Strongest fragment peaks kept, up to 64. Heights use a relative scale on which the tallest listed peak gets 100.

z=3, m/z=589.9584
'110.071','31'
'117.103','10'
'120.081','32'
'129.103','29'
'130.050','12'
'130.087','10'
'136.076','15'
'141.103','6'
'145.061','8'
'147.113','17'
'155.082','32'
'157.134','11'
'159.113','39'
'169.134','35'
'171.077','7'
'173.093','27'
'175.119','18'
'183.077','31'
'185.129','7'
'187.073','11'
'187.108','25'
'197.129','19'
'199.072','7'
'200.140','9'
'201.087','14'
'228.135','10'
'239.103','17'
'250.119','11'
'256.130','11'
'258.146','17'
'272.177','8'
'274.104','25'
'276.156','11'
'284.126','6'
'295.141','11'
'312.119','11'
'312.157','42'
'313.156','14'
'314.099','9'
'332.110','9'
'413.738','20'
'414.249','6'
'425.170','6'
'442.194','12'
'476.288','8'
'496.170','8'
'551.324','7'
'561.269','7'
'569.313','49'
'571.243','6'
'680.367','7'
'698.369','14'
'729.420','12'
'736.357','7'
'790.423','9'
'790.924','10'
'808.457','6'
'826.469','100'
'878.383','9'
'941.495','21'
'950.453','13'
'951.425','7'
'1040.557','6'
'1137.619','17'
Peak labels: {"y1 +K": 147.113, "y2 +E": 276.156, "y6": 729.420, "y7 +P": 826.469, "y7++": 413.738, "y8 +D": 941.495, "y9 +V": 1040.557, "y10 +P": 1137.619, "y10++": 569.313, "b2 +EA": 201.087, "y1-H2O": 129.103, "y1-NH3": 130.087, "y2-H2O": 258.146, "y7-H2O": 808.457, "b2-H2O": 183.077, "b3-H2O": 312.119, "a2": 173.093, "internal DVP": 312.157, "internal ESD-H2O": 314.099, "internal ESD": 332.110, "internal PPKVE": 551.324, "internal PPKVEE": 680.367}
Ranked matches:
1) EAESDVPVDPPKVEEK (99%)
Modified residues: none
Calculated mass: 1766.8574 Da
Precursor error: -2.3 ppm
Matched intensity: 45%
Cleavages seen: 8 of 15
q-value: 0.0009
Neutral mass: 1766.853 Da
Peptide ends: one end was not made by the enzyme
Stretches of unproven order: E1-A2, E3-V6, P11-E14

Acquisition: Protein digestion was performed with trypsin. Which fragmentation method? HCD.